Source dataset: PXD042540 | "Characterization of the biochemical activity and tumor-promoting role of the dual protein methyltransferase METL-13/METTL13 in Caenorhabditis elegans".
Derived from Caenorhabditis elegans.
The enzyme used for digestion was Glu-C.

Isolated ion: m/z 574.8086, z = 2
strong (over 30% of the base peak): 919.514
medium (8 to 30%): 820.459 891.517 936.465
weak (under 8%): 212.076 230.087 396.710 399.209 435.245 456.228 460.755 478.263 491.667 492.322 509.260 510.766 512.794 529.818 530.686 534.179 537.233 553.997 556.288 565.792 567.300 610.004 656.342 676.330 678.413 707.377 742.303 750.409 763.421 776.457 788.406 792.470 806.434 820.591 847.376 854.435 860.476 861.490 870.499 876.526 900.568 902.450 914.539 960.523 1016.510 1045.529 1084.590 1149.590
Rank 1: VIGIHWGGVPN
How sure: tentative, 40%
Alternative assignments: nothing close
Observed mass: 1147.603 Da
Annotated peaks: 919.514 is b(9); 891.517 is a(9); 820.459 is b(8); 936.465 is y(9); 763.421 is b(7)